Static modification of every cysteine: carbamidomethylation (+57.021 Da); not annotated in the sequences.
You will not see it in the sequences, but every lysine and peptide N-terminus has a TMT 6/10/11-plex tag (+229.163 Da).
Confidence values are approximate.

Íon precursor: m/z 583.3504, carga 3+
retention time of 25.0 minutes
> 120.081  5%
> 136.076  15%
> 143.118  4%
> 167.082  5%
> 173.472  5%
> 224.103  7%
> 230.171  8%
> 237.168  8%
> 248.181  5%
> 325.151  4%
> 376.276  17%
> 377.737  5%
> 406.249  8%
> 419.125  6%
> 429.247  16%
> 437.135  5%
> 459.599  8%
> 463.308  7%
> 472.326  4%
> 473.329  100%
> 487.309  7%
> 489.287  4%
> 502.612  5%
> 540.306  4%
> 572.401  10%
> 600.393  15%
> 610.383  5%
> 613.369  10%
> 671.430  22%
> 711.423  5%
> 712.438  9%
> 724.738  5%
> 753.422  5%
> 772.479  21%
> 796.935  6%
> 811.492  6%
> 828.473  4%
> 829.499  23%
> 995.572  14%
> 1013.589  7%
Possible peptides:
- VSALATGPSYVPK (0.99)
PTMs: only the fixed ones
Elemental formula: C75[13C]8H136N16[15N]2O22
Matched intensity: 64%
Neutral mass: 1747.029 Da
Order taken from the database: V1-A3, P8-S9
Peak assignments:
> 120.081  5% [?]
> 136.076  15% [immonium Y]
> 143.118  4% [?]
> 167.082  5% [?]
> 173.472  5% [?]
> 224.103  7% [?]
> 230.171  8% [cleaved tag]
> 237.168  8% [y2^2+]
> 248.181  5% [?]
> 325.151  4% [?]
> 376.276  17% [y1]
> 377.737  5% [?]
> 406.249  8% [?]
> 419.125  6% [?]
> 429.247  16% [?]
> 437.135  5% [?]
> 459.599  8% [?]
> 463.308  7% [?]
> 472.326  4% [?]
> 473.329  100% [y2]
> 487.309  7% [b3]
> 489.287  4% [?]
> 502.612  5% [?]
> 540.306  4% [?]
> 572.401  10% [y3]
> 600.393  15% [b4]
> 610.383  5% [?]
> 613.369  10% [?]
> 671.430  22% [b5]
> 711.423  5% [?]
> 712.438  9% [?]
> 724.738  5% [?]
> 753.422  5% [?]
> 772.479  21% [b6]
> 796.935  6% [?]
> 811.492  6% [b7-18]
> 828.473  4% [?]
> 829.499  23% [b7]
> 995.572  14% [b9-18]
> 1013.589  7% [b9]

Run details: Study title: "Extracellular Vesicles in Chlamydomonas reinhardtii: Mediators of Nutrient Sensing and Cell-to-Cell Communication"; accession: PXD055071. Taxon: Chlamydomonas reinhardtii. Conditions of this sample: material: extracellular vesicles from culture medium. Protease used: trypsin. Peptides were fragmented with HCD and the spectra were recorded on Orbitrap Fusion.